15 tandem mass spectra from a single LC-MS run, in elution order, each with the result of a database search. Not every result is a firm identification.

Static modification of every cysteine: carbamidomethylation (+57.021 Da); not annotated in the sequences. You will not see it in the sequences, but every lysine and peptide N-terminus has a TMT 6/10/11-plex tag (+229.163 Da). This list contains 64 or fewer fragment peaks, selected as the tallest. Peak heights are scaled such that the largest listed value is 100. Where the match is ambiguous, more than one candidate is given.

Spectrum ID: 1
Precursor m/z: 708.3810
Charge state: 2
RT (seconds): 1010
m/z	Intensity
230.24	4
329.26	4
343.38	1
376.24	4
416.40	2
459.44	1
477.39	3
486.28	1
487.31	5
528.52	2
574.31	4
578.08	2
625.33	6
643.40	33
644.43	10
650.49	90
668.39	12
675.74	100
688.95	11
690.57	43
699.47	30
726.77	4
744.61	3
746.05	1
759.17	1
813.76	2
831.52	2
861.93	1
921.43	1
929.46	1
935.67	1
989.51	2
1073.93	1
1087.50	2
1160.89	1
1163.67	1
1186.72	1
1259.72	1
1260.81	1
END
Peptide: VSASS[+79.9663]PTTK - confident, 98%
Modifications: phosphorylation on S5
Formula: C52[13C]8H105N12[15N]2O22P
Precursor mass error: -0.0 ppm
Annotated peaks:
b1: 329.26
y1: 376.24
y2: 477.39
b3: 487.31
b4: 574.31
b5-H3PO4: 643.40
b5-H3PO4 isotope: 644.43
parent-H2O 2+: 699.47
y5-H3PO4: 744.61
y6-H3PO4: 831.52
b7-H2O: 921.43
y8-H3PO4: 989.51

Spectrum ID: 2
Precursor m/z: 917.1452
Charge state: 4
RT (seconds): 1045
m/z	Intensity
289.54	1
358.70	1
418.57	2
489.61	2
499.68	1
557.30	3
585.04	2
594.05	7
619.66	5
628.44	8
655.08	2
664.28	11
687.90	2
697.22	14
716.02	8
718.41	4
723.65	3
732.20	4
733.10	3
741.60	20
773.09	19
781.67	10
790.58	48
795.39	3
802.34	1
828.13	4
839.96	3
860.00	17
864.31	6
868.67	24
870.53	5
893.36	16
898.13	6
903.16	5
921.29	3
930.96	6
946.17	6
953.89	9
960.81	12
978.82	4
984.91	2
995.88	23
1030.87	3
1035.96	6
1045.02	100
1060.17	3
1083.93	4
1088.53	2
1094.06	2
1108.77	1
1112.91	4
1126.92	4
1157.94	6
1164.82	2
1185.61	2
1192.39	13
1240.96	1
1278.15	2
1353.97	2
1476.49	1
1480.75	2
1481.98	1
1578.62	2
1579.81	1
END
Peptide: RSS[+79.9663]EEVDGQHPAQEEVPES[+79.9663]PQTSGPEAENR - possible, 50% / RS[+79.9663]SEEVDGQHPAQEEVPES[+79.9663]PQTSGPEAENR - possible, 50%
The doubt is over which residue is modified.
Annotated peaks, taking the likeliest candidate:
y13 2+: 741.60
y21 3+ or y15-H3PO4 2+: 790.58
b20 3+: 860.00
b15-H3PO4 2+: 946.17
b16-H3PO4 2+: 995.88
y10: 1088.53
y11: 1185.61
b19-H3PO4 2+: 1192.39
y14-H3PO4: 1480.75
y14: 1578.62

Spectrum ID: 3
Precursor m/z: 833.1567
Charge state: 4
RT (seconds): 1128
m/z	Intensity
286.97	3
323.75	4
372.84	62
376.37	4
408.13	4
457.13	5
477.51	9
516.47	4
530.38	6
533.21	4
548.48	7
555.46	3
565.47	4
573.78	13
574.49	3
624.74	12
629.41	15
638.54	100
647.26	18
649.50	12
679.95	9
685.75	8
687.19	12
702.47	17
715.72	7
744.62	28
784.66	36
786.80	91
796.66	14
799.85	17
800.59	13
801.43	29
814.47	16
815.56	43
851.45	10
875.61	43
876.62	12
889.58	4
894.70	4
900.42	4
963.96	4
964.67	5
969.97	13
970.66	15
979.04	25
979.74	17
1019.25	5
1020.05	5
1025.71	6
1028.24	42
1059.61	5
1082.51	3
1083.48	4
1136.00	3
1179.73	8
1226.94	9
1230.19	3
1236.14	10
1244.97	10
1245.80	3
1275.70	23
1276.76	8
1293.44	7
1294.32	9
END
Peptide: RGEGDAPFSEPGTTSTQRPSS[+79.9663]PETATK - likely, 80% / RGEGDAPFSEPGTTSTQRPS[+79.9663]SPETATK - unlikely, 15%
The doubt is over which residue is modified.
Annotated peaks, taking the likeliest candidate:
b3 2+: 286.97
b5 2+: 372.84
y1: 376.37
y2: 477.51
y8-H3PO4 2+: 516.47
y3: 548.48
b3-NH3: 555.46
b9 2+: 573.78
b4: 629.41
b10 2+: 638.54
y4: 649.50
b11 2+: 687.19
b18 3+: 702.47
b21-H3PO4 3+: 786.80
b6: 815.56
y6: 875.61
y6 isotope: 876.62
y16-H2O 2+: 970.66
y16 2+: 979.74
y17-H2O 2+: 1019.25
y17 2+: 1028.24
b8: 1059.61
y22-H3PO4 2+: 1244.97
b10: 1275.70

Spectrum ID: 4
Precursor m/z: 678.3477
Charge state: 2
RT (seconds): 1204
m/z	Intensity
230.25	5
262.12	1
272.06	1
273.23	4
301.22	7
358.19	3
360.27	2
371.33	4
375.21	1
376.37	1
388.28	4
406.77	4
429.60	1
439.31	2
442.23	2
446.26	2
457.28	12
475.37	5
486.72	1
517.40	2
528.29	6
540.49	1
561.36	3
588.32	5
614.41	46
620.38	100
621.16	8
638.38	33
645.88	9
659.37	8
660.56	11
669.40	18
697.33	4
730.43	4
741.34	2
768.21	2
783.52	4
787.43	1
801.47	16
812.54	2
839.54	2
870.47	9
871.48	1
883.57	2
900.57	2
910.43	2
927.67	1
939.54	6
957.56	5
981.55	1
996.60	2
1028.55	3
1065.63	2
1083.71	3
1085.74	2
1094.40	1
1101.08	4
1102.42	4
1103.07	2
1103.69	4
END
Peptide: ASS[+79.9663]AAAAAALSR - probable, 95%
Modifications: phosphorylation on S3
Formula: C50[13C]4H96N16[15N]O21P
Precursor mass error: -0.0 ppm
Annotated peaks:
y2: 262.12
a1: 273.23
b1: 301.22
y3-NH3: 358.19
a2: 360.27
y3: 375.21
b2: 388.28
y4: 446.26
b3-H3PO4: 457.28
y5: 517.40
b4-H3PO4: 528.29
y6: 588.32
y7: 659.37
b5: 697.33
y8: 730.43
b7-H3PO4: 741.34
y9-H2O: 783.52
y9: 801.47
b8-H3PO4: 812.54
b7: 839.54
y10-H3PO4: 870.47
y10-H3PO4 isotope: 871.48
b9-H3PO4: 883.57
b8: 910.43
y11-H3PO4: 957.56
b10-H3PO4: 996.60
b11-H3PO4: 1083.71

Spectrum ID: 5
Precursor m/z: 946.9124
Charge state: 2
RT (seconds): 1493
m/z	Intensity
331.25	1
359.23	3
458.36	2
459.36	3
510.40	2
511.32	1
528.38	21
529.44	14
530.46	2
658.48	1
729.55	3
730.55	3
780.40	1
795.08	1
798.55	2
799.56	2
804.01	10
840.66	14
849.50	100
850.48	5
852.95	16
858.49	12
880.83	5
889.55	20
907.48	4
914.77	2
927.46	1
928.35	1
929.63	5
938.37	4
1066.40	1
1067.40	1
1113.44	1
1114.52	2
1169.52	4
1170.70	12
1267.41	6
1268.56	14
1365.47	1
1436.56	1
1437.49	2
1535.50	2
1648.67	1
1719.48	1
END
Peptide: TQS[+79.9663]PGGCS[+79.9663]AEAVLAR - confident, 99%
Modifications: phosphorylation on S3 and phosphorylation on S8
Formula: C68[13C]4H124N21[15N]O31P2S
Precursor mass error: -0.0 ppm
Annotated peaks:
y3: 359.23
y4: 458.36
b2: 459.36
b3-H3PO4: 528.38
y6: 658.48
y7: 729.55
y8-H3PO4: 798.55
b8-H3PO4: 1066.40
y12-H3PO4: 1169.52
y11: 1170.70
y12: 1267.41
b12-H3PO4: 1436.56

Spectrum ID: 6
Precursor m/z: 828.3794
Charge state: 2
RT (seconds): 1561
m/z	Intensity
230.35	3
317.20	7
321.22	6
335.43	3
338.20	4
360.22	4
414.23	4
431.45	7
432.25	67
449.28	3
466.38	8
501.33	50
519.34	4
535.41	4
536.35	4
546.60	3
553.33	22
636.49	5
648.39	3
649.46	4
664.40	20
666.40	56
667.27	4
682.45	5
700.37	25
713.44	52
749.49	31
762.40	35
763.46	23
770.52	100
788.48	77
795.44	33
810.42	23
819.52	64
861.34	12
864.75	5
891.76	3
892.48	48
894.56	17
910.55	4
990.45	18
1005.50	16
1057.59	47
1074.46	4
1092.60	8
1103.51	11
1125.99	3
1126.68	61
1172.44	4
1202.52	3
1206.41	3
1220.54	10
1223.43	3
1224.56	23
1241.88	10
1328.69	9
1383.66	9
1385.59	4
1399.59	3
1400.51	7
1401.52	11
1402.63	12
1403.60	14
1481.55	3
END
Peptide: SDS[+79.9663]YVELSQYR - confident, 99%
Modifications: phosphorylation on S3
Formula: C66[13C]4H108N16[15N]O27P
Precursor mass error: -0.0 ppm
Annotated peaks:
b1: 317.20
y2-NH3: 321.22
y2: 338.20
b2-H2O: 414.23
b2: 432.25
y3-NH3: 449.28
y3: 466.38
b3-H3PO4: 501.33
y4-H2O: 535.41
y4: 553.33
y5-H2O: 648.39
y5-NH3: 649.46
b4-H3PO4: 664.40
y5: 666.40
y5 isotope: 667.27
b4: 762.40
y6: 795.44
parent-H2O 2+: 819.52
b5: 861.34
b6-H3PO4: 892.48
y7: 894.56
b6: 990.45
b7-H3PO4: 1005.50
y8: 1057.59
b8-H3PO4: 1092.60
b7: 1103.51
y9-H3PO4: 1126.68
b8-H2O: 1172.44
b9-H3PO4: 1220.54
y9: 1224.56
b10-H3PO4: 1383.66
b10: 1481.55

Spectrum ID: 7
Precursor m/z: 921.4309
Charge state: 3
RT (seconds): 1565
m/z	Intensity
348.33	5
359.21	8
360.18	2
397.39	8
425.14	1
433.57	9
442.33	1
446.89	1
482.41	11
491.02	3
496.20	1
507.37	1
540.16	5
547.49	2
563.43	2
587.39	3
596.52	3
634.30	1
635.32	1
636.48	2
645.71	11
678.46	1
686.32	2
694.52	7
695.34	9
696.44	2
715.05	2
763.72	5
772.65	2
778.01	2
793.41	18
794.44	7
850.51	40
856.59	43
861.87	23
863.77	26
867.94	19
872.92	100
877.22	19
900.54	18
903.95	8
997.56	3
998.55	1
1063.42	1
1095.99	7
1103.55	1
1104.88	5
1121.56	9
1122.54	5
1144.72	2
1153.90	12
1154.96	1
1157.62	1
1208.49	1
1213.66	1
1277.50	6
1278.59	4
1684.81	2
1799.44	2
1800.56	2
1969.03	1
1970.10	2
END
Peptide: AGM[+15.9949]SSNQSISS[+79.9663]PVLDAVPRT[+79.9663]PSR - likely, 80% / AGM[+15.9949]SSNQSISS[+79.9663]PVLDAVPRTPS[+79.9663]R - unlikely, 15%
The doubt is over which residue is modified.
Annotated peaks, taking the likeliest candidate:
y6-H3PO4 2+: 348.33
y3: 359.21
y3 isotope: 360.18
y8-H3PO4 2+: 433.57
y4-H3PO4: 442.33
y8 2+: 482.41
y9-H3PO4 2+: 491.02
y4: 540.16
y10-H3PO4 2+: 547.49
y10 2+: 596.52
y11 2+ or y12-H3PO4 2+: 645.71
y12 2+: 694.52
y6-H3PO4: 695.34
y6 or b6: 793.41
y16-H3PO4 2+: 872.92
b15 2+: 900.54
b9: 1121.56
b9 isotope: 1122.54
b20-H3PO4 2+ or y21-H3PO4 2+: 1153.90
b11-H3PO4: 1277.50
b11-H3PO4 isotope: 1278.59
b14: 1684.81
b18-H3PO4: 1969.03

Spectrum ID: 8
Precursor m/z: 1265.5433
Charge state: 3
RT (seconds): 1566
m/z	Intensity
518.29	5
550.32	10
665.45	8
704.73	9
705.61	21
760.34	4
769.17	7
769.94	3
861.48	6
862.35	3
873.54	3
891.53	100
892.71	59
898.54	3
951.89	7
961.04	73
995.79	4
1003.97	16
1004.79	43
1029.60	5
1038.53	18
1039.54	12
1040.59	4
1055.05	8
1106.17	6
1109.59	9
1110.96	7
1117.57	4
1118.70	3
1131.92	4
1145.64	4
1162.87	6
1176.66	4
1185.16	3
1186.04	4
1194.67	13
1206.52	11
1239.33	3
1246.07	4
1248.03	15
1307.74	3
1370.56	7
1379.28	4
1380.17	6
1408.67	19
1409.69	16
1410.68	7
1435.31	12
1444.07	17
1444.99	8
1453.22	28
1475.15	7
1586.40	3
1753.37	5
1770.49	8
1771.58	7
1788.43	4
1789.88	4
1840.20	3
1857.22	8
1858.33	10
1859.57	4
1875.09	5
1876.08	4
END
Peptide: TDS[+79.9663]FSSM[+15.9949]TSDSDTTSPTGQQPSDAFPEDSSK - unlikely, 20% / TDSFSSM[+15.9949]TSDS[+79.9663]DTTSPTGQQPSDAFPEDSSK - unlikely, 20% / TDSFSS[+79.9663]M[+15.9949]TSDSDTTSPTGQQPSDAFPEDSSK - unlikely, 10% / TDSFS[+79.9663]SM[+15.9949]TSDSDTTSPTGQQPSDAFPEDSSK - unlikely, 10% / other - possible, 40%
The doubt is over which residue is modified.
Annotated peaks, taking the likeliest candidate:
y3: 550.32
y4: 665.45
y11 2+: 704.73
b4: 760.34
y14 2+: 861.48
y6-H2O: 873.54
y6: 891.53
y6 isotope: 892.71
y17 2+: 1003.97
y7: 1038.53
y7 isotope: 1039.54
y8: 1109.59
b20-H2O 2+: 1185.16
y21 2+ or y9-H2O: 1206.52
b24 2+: 1379.28
y11: 1408.67
y11 isotope: 1409.69
b25-H2O 2+ or b25-NH3 2+: 1444.07

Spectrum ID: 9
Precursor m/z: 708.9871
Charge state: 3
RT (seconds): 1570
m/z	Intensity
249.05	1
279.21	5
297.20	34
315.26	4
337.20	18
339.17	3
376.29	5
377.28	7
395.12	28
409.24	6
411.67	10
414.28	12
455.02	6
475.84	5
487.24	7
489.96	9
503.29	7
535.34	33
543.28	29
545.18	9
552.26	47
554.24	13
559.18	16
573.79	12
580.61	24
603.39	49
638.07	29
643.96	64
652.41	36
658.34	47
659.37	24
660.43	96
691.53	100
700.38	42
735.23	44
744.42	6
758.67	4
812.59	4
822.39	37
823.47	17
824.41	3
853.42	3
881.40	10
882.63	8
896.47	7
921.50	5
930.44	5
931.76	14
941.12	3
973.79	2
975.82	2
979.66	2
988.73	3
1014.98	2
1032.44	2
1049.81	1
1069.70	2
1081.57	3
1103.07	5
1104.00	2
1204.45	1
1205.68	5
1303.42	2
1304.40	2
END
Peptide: AGNWPGS[+79.9663]PQVSGPS[+79.9663]PAAR - confident, 99%
Modifications: phosphorylation on S7 and phosphorylation on S14
Formula: C83[13C]4H136N25[15N]O32P2
Precursor mass error: +0.0 ppm
Annotated peaks:
y8 2+: 411.67
y4: 414.28
b9-H3PO4 2+: 554.24
y11 2+: 573.79
b10 2+: 652.41
b4: 658.34
b4 isotope: 659.37
y7: 735.23
b6: 812.59
y8: 822.39
y8 isotope: 823.47
b7-H3PO4: 881.40
y9: 921.50
b9: 1204.45
b10-H3PO4: 1205.68

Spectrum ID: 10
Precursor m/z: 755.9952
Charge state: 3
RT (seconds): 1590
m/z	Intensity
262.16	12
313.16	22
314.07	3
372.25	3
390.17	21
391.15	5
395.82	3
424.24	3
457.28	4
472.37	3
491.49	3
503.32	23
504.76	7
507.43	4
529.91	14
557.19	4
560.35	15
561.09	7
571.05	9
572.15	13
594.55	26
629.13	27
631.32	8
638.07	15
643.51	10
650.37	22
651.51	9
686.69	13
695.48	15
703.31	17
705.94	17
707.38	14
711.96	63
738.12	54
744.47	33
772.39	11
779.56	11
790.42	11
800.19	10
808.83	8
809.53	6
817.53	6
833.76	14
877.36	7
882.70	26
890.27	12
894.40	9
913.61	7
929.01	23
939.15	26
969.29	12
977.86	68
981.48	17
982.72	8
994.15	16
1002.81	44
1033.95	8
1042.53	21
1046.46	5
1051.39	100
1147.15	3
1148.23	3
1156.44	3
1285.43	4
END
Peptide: INSSGES[+79.9663]GDESDEFLQSR - probable, 85% / other - unlikely, 15%
Modifications: phosphorylation on S7
Formula: C86[13C]4H142N24[15N]O41P
Precursor mass error: +0.0 ppm
Annotated peaks:
y2: 262.16
y3-H2O: 372.25
y3: 390.17
y3 isotope: 391.15
b2: 457.28
y8 2+: 491.49
y4: 503.32
b9-H3PO4 2+: 529.91
b10-H3PO4 2+: 594.55
b4: 631.32
b11-H3PO4 2+: 638.07
b10 2+: 643.51
y5: 650.37
y5 isotope: 651.51
b11 2+: 686.69
b12-H3PO4 2+: 695.48
b12 2+: 744.47
y6: 779.56
b13 2+: 808.83
b6: 817.53
b14-H3PO4 2+: 833.76
y7-NH3: 877.36
b14 2+: 882.70
b15-H3PO4 2+: 890.27
y7: 894.40
y17-H3PO4 2+: 913.61
b15 2+: 939.15
y8: 981.48
b16-H2O 2+: 994.15
b16 2+: 1002.81
b17 2+: 1046.46
b9: 1156.44
b10: 1285.43

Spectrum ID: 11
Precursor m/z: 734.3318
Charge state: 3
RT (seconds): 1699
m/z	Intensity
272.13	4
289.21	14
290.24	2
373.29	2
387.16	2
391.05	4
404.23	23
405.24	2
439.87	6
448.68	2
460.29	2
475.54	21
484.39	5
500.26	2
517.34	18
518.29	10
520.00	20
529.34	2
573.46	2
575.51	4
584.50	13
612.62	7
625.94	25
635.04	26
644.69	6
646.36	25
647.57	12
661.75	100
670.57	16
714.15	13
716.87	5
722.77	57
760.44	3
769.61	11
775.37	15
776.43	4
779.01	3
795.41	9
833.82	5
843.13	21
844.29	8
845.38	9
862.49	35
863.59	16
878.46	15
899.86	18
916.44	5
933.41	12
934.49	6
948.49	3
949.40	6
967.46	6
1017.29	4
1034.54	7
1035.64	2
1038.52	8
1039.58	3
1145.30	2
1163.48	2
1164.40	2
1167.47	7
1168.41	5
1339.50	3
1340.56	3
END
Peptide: TES[+79.9663]PATAAETASEELDNR - confident, 98%
Modifications: phosphorylation on S3
Formula: C83[13C]4H143N23[15N]O40P
Precursor mass error: +0.0 ppm
Annotated peaks:
y2: 289.21
y3-NH3: 387.16
y3: 404.23
y3 isotope: 405.24
b2: 460.29
y4-NH3: 500.26
y4: 517.34
b8 2+: 520.00
b3-H3PO4: 529.34
b9 2+: 584.50
b10-H2O 2+: 625.94
b10 2+: 635.04
y5: 646.36
b11-H2O 2+: 661.75
b11 2+: 670.57
b12 2+: 714.15
b13-H2O 2+: 769.61
y6: 775.37
y6 isotope: 776.43
b5: 795.41
b14 2+: 843.13
y7-NH3: 845.38
y7: 862.49
y7 isotope: 863.59
b6-H2O: 878.46
b15 2+: 899.86
y8-NH3: 916.44
y8: 933.41
y8 isotope: 934.49
b7-H2O: 949.40
b7: 967.46
y9: 1034.54
y9 isotope: 1035.64
b8: 1038.52
b8 isotope: 1039.58
y10: 1163.48
b9: 1167.47
b9 isotope: 1168.41
b11: 1339.50
b11 isotope: 1340.56

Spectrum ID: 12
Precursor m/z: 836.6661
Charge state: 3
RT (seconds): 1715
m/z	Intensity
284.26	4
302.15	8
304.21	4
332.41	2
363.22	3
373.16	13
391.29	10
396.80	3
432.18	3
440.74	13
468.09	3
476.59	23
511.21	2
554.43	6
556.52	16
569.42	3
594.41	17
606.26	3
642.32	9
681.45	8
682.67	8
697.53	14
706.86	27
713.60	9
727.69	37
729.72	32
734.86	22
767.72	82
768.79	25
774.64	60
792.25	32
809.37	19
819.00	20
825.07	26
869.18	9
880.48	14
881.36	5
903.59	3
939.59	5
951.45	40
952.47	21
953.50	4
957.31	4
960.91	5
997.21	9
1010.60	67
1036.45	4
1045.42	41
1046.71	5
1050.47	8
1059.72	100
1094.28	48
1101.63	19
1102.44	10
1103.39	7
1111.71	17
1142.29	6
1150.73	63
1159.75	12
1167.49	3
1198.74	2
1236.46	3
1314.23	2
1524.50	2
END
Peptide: GGSYSQAACSDS[+79.9663]AQGS[+79.9663]DVSLTA - possible, 45% / GGSYSQAACS[+79.9663]DSAQGS[+79.9663]DVSLTA - possible, 40% / other - unlikely, 15%
The doubt is over which residue is modified.
Annotated peaks, taking the likeliest candidate:
y3: 304.21
y4-H2O: 373.16
y4: 391.29
b7 2+: 440.74
b8 2+: 476.59
b9 2+: 556.52
b4: 594.41
b5: 681.45
b13-H3PO4 2+: 727.69
b13-H2O 2+: 767.72
b6: 809.37
b15 2+: 869.18
b7: 880.48
b7 isotope: 881.36
b16-H3PO4 2+: 903.59
b8: 951.45
y9: 957.31
b17-H3PO4 2+: 960.91
b18-H2O 2+: 1050.47
b18 2+: 1059.72
b19-H2O 2+: 1094.28
b9: 1111.71
b20-H2O 2+: 1150.73
b20 2+: 1159.75
b10: 1198.74

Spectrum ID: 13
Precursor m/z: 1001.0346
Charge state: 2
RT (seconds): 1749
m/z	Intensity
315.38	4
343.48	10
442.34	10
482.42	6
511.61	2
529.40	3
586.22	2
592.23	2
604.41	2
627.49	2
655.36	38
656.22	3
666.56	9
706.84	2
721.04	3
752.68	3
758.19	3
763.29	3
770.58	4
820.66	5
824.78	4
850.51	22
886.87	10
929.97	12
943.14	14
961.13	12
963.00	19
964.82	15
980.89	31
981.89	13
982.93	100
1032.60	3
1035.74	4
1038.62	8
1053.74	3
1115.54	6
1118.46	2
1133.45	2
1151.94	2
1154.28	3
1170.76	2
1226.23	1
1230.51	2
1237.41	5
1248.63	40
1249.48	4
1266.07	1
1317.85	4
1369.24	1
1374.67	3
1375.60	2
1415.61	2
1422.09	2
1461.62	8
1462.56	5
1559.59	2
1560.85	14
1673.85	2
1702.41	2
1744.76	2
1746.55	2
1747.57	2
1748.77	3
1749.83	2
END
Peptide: IVSGS[+79.9663]PISTPSPSPLPR - likely, 75% / IVSGSPIS[+79.9663]TPSPSPLPR - unlikely, 15% / IVSGSPIST[+79.9663]PSPSPLPR - unlikely, 5%
The doubt is over which residue is modified.
Annotated peaks, taking the likeliest candidate:
a1: 315.38
b1: 343.48
b2: 442.34
y4: 482.42
b3: 529.40
b5-H3PO4: 655.36
b5-H3PO4 isotope: 656.22
y6: 666.56
b6-H3PO4: 752.68
b6 or y8: 850.51
b8-H2O: 1032.60
y10: 1038.62
b9-H3PO4: 1053.74
y12 or b10: 1248.63
y14-H3PO4: 1374.67
y14-H3PO4 isotope: 1375.60
y13: 1415.61
y16-H3PO4: 1560.85

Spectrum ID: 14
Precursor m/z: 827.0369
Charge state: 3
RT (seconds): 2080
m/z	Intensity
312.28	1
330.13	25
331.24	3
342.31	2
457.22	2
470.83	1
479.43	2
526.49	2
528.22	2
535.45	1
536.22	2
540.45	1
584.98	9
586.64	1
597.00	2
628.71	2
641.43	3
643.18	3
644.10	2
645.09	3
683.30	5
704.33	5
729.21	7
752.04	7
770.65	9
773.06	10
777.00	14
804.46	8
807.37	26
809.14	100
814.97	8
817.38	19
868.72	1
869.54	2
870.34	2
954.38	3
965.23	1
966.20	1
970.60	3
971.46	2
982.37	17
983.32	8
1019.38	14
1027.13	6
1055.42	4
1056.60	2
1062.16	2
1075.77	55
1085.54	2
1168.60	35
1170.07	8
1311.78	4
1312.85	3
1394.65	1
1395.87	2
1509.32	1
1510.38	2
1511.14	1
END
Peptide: ATGEGGAS[+79.9663]DLPEDPDEDAIPIT - probable, 90%
Modifications: phosphorylation on S8
Formula: C98[13C]4H161N23[15N]O45P
Precursor mass error: -0.0 ppm
Annotated peaks:
y3: 330.13
y9: 970.60
y9 isotope: 971.46
b18 2+: 1019.38
b9: 1055.42
b9 isotope: 1056.60
b19 2+: 1075.77
y10: 1085.54
b10: 1168.60
y12: 1311.78
y12 isotope: 1312.85
b12: 1394.65

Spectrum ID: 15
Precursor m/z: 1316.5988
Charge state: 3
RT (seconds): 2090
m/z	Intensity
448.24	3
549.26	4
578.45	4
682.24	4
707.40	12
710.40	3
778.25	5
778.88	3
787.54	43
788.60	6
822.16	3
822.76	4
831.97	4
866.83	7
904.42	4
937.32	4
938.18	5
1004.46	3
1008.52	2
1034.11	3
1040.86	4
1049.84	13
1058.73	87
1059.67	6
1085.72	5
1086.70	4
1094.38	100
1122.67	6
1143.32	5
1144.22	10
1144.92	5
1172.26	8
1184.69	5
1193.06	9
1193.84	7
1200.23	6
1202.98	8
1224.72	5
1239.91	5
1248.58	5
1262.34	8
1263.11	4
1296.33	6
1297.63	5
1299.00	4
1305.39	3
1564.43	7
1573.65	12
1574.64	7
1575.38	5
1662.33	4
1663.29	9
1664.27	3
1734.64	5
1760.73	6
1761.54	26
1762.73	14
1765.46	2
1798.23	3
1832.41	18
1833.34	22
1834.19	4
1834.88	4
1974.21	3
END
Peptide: LAS[+79.9663]PSGSTSS[+79.9663]GLEVVAPEGTSAPGGGPGTLDDSATICR - unlikely, 15% / LAS[+79.9663]PSGSTS[+79.9663]SGLEVVAPEGTSAPGGGPGTLDDSATICR - unlikely, 15% / LAS[+79.9663]PSGS[+79.9663]TSSGLEVVAPEGTSAPGGGPGTLDDSATICR - unlikely, 15% / LAS[+79.9663]PS[+79.9663]GSTSSGLEVVAPEGTSAPGGGPGTLDDSATICR - unlikely, 10% / other - possible, 45%
The doubt is over which residue is modified.
Annotated peaks, taking the likeliest candidate:
y3: 448.24
y6: 707.40
y14 2+: 710.40
y16 2+: 787.54
y8: 937.32
y22 2+ or b19 2+: 1058.73
y23 2+: 1094.38
y25 2+: 1193.06
y12: 1305.39
y16: 1573.65
y16 isotope: 1574.64
b16-H3PO4: 1734.64
b15: 1761.54
b15 isotope: 1762.73
b36-H2O 2+: 1798.23
y19 or b16: 1832.41

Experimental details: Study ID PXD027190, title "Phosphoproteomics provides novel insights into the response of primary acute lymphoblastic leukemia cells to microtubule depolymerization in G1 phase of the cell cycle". Derived from Homo sapiens. The study asks which protein expression and phosphorylation changes follow microtubule depolymerization by vincristine in G1-phase primary acute lymphoblastic leukemia cells. Elutriated G1 cells were treated with vehicle or vincristine for 12 h, with or without palbociclib pretreatment to block death induction, in biological triplicate and measured by TMT-multiplexed phosphoproteomics and total proteomics. The sample: strain: ALL-5 primary acute lymphoblastic leukemia cells; material: cells (G1 phase, elutriated); health: acute lymphoblastic leukemia; medium: Iscove's Modified Dulbecco's Medium with supplements; extract: phosphopeptide enriched (TiO2 and Fe-NTA). Digestion protease: trypsin. For these measurements the instrument was Orbitrap Fusion Lumos. Fragment masses are of low resolution, good to about 0.5 m/z.